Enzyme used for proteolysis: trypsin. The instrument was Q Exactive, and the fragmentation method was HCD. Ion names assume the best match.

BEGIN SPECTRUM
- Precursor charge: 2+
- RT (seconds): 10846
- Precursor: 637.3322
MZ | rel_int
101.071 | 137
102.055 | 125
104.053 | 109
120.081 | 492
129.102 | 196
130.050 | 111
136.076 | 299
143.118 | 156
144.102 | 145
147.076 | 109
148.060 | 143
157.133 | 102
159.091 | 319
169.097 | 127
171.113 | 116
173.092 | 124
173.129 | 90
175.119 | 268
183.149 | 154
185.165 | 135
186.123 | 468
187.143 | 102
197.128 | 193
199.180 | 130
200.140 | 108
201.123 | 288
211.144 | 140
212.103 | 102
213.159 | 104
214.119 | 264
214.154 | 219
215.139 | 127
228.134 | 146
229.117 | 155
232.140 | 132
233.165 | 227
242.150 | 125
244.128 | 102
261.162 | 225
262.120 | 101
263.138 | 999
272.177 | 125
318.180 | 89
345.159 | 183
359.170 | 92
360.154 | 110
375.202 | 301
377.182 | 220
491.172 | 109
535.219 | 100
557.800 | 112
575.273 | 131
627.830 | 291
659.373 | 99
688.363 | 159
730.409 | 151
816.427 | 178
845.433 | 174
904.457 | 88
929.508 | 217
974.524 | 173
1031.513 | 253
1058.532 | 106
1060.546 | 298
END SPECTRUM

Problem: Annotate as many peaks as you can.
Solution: 186.123 a2 | 1060.546 y9 | 175.119 y1 | 214.119 b2 | 929.508 y8 | 345.159 b3 | 816.427 y7 | 688.363 y6 | 101.071 imm(Q) | 232.140 y2 | 575.273 y5 | 104.053 imm(M)

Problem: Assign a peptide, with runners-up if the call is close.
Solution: {"NVMLQILDDGR": "99%"}